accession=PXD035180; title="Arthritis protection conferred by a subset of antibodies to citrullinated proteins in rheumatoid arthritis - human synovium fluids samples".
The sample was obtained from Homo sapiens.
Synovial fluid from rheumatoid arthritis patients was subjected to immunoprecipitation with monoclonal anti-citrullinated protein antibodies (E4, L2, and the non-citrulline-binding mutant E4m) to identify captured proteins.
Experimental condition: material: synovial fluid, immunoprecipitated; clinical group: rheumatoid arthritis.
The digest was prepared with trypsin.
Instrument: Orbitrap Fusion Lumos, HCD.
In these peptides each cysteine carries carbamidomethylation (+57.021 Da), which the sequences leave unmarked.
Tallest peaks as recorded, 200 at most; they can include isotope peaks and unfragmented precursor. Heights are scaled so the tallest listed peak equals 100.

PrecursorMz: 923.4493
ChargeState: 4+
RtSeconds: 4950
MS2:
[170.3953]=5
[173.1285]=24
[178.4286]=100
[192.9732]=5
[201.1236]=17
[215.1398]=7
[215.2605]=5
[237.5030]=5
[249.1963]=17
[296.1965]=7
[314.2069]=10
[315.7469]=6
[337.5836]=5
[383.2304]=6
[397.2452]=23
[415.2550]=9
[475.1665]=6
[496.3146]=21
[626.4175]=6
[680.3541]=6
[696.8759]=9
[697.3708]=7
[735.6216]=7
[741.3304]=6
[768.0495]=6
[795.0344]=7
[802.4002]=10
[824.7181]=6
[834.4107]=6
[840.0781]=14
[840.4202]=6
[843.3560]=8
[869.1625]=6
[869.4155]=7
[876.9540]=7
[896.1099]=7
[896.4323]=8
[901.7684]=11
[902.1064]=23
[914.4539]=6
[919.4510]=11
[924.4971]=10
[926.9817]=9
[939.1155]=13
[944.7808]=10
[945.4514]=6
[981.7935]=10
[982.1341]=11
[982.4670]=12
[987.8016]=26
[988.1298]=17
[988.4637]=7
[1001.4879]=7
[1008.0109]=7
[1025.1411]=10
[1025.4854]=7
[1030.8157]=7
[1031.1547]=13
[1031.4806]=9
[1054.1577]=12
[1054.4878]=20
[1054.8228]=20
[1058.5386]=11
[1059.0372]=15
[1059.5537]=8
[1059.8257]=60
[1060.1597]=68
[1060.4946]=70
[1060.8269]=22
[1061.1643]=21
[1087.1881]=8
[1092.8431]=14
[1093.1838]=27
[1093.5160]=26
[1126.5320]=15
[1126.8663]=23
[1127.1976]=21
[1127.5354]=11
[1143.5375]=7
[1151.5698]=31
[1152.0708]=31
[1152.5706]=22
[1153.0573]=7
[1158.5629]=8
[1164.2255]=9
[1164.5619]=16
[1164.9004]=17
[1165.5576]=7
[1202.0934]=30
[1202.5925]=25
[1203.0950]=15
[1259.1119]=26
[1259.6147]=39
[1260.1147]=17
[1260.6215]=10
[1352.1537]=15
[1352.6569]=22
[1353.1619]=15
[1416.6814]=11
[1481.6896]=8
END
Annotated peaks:
696.8759  y12++
1008.0109  y17++
1058.5386  y18++
1151.5698  y20++
768.0495  y20+++
1202.0934  y21++
1259.1119  y22++
1352.1537  y23++
901.7684  y23+++
1416.6814  y24++
944.7808  y24+++
987.8016  y25+++
1030.8157  y26+++
1059.8257  y27+++
1092.8431  y28+++
1126.5320  y29+++
1164.2255  y30+++
201.1236  b2
314.2069  b3
415.2550  b4
296.1965  b3-H2O
397.2452  b4-H2O
496.3146  b5-H2O
173.1285  a2
215.1398  int(LT)
475.1665  int(SEEE)
902.1064  y23+++ isotope
988.1298  y25+++ isotope
988.4637  y25+++ 2nd isotope
1031.1547  y26+++ isotope
1031.4806  y26+++ 2nd isotope
1059.0372  y18++ isotope
1060.1597  y27+++ isotope
1060.4946  y27+++ 2nd isotope
1060.8269  y27+++ 3rd isotope
1093.1838  y28+++ isotope
1093.5160  y28+++ 2nd isotope
1126.8663  y29+++ isotope
1127.1976  y29+++ 2nd isotope
1127.5354  y29+++ 3rd isotope
1152.0708  y20++ isotope
1152.5706  y20++ 2nd isotope
1164.5619  y30+++ isotope
1164.9004  y30+++ 2nd isotope
1202.5925  y21++ isotope
1203.0950  y21++ 2nd isotope
1259.6147  y22++ isotope
1260.1147  y22++ 2nd isotope
1260.6215  y22++ 3rd isotope
1352.6569  y23++ isotope
1353.1619  y23++ 2nd isotope
Best hit: SILTVSEEEWNTGETYTCVVAHEALPNRVTER
Assignment confidence: strong
Alternatives: n/a
PTMs: only the fixed ones
Monoisotopic mass: 3689.7632 Da
Mass error: +1.3 ppm
Backbone bonds with an ion: 14 of 31
Organism: Homo sapiens
Neutral mass: 3689.768 Da
Order not shown by the fragments: S1-I2, G13-E14, Y16-V20, A21-R32